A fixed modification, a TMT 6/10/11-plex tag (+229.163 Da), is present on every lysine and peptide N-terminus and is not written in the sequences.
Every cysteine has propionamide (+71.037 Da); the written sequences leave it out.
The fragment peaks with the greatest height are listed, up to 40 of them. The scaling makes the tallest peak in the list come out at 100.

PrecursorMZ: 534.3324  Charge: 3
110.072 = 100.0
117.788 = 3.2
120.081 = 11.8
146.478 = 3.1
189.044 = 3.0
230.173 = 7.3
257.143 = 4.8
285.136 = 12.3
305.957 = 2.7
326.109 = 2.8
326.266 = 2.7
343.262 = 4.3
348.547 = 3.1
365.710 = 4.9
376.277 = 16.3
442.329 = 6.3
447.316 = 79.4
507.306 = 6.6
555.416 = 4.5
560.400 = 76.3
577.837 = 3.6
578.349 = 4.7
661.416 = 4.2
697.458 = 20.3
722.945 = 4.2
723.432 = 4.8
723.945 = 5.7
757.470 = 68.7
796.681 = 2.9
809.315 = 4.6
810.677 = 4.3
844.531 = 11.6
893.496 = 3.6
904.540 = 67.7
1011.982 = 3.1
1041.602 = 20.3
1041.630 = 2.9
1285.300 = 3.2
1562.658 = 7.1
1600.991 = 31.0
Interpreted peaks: 376.277 y1, 447.316 y2, 560.400 y3, 697.458 y4, 844.531 y5, 343.262 b1, 442.329 b2, 555.416 b3, 757.470 b5, 904.540 b6, 1041.602 b7, 1600.991 precursor, 257.143 FH-CO internal, 285.136 FH internal, 110.072 Imm-H, 120.081 Imm-F, 230.173 whole tag
Matches:
- IVISDFHLAK | 0.99
Bonds covered: 8 of 9 | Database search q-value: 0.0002 | From protein: CaM kinase-like vesicle-associated protein (Camkv, Q3UHL1) | Residues: 162-171 | Taxon: Mus musculus | Precursor neutral mass: 1599.975 Da

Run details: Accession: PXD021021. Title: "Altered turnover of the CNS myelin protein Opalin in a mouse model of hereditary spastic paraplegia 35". The sample is from Mus musculus. Recorded for this sample: material: brain myelin; mixed conditions: wild type and FA2H knockout at 6, 13 and 17 months. Protease for the digest: trypsin. Instrument = LTQ Orbitrap Velos. Fragments with a clear isotope pattern were recalculated as singly charged ions.